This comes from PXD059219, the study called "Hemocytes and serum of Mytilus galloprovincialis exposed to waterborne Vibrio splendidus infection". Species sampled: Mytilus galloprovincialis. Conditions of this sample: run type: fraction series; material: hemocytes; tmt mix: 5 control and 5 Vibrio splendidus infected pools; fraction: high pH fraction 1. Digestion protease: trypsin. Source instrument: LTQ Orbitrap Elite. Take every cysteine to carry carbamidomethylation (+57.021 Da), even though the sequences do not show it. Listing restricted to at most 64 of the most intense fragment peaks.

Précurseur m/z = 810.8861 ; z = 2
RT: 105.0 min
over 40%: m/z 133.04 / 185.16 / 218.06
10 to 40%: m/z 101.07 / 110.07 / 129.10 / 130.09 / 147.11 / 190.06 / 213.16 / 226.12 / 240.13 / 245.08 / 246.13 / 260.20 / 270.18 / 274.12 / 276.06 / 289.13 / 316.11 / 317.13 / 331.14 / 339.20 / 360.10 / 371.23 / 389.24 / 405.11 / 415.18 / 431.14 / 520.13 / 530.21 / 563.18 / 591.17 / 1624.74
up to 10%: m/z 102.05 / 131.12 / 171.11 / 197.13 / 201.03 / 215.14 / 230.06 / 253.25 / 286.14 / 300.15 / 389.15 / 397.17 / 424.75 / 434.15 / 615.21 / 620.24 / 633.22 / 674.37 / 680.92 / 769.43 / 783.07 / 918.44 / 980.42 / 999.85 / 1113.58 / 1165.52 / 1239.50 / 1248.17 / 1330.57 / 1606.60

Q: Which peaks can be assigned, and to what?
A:
ion	m/z
y1 +K	147.11
y2 +I	260.20
y3 +E	389.24
y6 +DAV	674.37
y8 +DE	918.44
b2 +IV	213.16
b3 +G	270.18
y1-18	129.10
y1-17	130.09
y3-18	371.23
a2	185.16
int. DAV	286.14
int. AVE	300.15
int. EDA	316.11
int. VGC	317.13
int. GCL	331.14
int. DED	360.10
int. LCD	389.15
int. CDE	405.11
int. EDAV	415.18
int. DEDA	431.14
int. CLC	434.15
int. CDED	520.13
immonium E	102.05
immonium C(cam)	133.04

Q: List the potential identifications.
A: IVGCLCDEDAVEIK
Estimated probability: 99%

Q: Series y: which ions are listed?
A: y1, y2, y3, y6 and y8.